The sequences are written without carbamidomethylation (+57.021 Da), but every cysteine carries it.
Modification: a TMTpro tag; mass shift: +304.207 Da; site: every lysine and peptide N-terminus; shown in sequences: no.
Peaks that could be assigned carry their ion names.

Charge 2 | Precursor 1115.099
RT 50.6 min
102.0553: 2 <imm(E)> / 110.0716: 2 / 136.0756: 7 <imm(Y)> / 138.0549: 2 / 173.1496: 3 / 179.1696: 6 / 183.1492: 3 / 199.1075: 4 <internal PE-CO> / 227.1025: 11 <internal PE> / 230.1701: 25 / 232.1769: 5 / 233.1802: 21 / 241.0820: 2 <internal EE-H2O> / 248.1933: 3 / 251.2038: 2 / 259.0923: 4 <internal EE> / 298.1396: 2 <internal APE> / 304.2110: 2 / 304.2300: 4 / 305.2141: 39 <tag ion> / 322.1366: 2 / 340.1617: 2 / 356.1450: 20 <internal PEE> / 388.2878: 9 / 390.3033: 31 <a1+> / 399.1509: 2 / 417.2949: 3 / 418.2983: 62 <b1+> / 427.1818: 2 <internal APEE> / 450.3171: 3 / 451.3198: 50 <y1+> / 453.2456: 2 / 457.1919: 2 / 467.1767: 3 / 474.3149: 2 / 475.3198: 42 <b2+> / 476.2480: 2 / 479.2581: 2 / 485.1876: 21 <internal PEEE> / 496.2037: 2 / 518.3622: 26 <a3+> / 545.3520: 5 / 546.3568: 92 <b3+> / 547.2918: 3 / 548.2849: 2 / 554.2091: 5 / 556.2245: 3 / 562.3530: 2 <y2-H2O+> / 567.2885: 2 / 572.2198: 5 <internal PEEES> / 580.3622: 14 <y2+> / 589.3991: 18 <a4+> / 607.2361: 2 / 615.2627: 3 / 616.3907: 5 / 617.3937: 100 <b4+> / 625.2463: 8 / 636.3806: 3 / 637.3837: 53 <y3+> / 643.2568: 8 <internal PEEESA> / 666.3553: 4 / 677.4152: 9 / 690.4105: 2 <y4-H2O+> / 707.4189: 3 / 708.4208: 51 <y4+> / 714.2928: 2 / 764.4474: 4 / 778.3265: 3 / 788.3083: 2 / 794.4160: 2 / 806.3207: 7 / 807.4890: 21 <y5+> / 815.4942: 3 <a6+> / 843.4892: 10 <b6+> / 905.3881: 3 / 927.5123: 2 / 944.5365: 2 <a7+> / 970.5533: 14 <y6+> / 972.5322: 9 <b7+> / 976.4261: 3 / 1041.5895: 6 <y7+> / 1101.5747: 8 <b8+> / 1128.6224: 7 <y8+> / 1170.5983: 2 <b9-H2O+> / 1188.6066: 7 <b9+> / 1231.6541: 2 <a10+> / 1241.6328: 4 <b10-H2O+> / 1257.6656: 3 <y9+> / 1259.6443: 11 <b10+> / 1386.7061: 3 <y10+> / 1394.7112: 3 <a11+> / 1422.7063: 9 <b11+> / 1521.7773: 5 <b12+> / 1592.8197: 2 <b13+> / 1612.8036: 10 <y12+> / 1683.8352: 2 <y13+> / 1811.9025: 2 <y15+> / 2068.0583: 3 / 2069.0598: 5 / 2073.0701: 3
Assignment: LGAAPEEESAYVAGEK
Certainty: 0.99
Calculated mass: 2228.1822 Da
Backbone bonds with an ion: 14 of 15
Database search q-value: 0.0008
Protein's organism: Homo sapiens
Stretches of unproven order: P5-E6

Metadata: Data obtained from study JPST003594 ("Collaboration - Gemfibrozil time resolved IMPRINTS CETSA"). The sample derives from Homo sapiens. Time-resolved IMPRINTS-CETSA (thermal shift proteomics) study of PC3 prostate cancer cells treated with 1 mM gemfibrozil, to find proteins whose thermal stability changes over time after treatment. DMSO control and four treatment times (30 min, 2 h, 6 h, 12 h) in three biological replicates were TMT16-multiplexed per heating temperature and fractionated before LC-MS. The protease used was trypsin. MS2 spectra: HCD, acquired on Q Exactive.